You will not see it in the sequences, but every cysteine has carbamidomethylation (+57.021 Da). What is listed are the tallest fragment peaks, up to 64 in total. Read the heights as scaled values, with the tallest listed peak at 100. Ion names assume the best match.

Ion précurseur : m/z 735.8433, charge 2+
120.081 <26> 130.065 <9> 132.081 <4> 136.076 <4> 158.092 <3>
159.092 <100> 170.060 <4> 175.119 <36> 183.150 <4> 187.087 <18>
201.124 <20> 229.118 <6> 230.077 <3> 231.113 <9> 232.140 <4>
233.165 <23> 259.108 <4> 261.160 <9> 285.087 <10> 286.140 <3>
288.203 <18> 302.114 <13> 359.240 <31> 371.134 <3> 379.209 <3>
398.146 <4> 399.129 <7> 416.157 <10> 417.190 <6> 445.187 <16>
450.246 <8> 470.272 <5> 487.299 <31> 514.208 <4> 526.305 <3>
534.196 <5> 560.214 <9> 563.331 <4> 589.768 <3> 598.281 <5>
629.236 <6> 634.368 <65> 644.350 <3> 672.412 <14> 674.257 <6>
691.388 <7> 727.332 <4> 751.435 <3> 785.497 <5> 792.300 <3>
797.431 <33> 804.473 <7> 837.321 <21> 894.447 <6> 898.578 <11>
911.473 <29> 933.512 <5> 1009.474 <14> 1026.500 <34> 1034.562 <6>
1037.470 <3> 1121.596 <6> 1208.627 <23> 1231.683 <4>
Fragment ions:
175.119	y1
288.203	y2
359.240	y3
487.299	y4
634.368	y5
797.431	y6
911.473	y7
1026.500	y8
259.108	b2
445.187	b3
560.214	b4
674.257	b5
837.321	b6
158.092	y1-NH3
470.272	y4-NH3
894.447	y7-NH3
1009.474	y8-NH3
598.281	y9-NH3 2+
231.113	a2
417.190	a3
727.332	prec-NH3 2+
230.077	internal DN
302.114	internal WD
416.157	internal WDN
120.081	immonium F
136.076	immonium Y
159.092	immonium W
Peptide: (-17.03)-QFWDNYFQALR
P(correct): 0.99
Chemical formula: C71H91N17O18
Monoisotopic mass: 1469.6728 Da
Precursor mass error: -0.5 ppm
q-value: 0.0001
Observed mass: 1469.672 Da
Order taken from the database: Q1-F2
Apparently also in the isolation window: FLSSTELQIAFGR, charge 2, m/z 734.89; its peaks: y2 232.140, b2 261.160, y3 379.209, y4 450.246, y5 563.331, y6 691.388, y7 804.473, y8 933.512, y9 1034.562, y10 1121.596, y11 1208.627

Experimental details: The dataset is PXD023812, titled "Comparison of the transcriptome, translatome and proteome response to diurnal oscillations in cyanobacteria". Species sampled: Synechocystis sp. PCC 6803 substr. GT-I. The protein sample was treated with trypsin for digestion. Data were collected with HCD fragmentation on Q Exactive HF.